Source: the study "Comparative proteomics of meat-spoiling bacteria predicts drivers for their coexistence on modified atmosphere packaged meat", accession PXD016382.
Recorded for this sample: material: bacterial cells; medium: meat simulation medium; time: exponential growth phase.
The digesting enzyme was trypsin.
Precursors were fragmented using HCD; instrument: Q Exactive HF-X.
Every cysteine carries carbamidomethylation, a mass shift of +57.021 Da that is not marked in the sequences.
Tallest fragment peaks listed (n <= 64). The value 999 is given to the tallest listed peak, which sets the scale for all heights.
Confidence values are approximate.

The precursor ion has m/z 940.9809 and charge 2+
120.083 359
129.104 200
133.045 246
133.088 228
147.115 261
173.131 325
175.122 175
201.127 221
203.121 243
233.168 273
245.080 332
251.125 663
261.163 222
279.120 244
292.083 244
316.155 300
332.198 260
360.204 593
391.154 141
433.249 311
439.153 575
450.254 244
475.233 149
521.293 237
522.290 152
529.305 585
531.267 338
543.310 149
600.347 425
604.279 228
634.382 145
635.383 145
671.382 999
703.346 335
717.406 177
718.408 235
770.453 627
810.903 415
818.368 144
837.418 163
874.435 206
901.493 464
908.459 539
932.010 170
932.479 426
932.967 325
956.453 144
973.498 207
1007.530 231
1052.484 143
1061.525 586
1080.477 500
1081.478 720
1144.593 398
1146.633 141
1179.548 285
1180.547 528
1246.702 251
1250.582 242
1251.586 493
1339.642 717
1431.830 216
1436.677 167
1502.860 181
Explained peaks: y1 147.12; y3 332.20; y4 433.25; y7 837.42; y8 908.46; y9 1007.53; y10 1144.59; y14^2 810.90; b2 261.16; b7 874.44; b8 973.50; y1-18 129.10; a2 233.17; prec-17^2 932.48; F immonium 120.08
Best match: FLSQNFHVAEQFTGQK
Probability correct: 99%
Modified residues: none
Molecular formula: C86H125N23O25
Calculated monoisotopic mass: 1879.9217 Da
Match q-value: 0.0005
Cleavage: one end was not made by the enzyme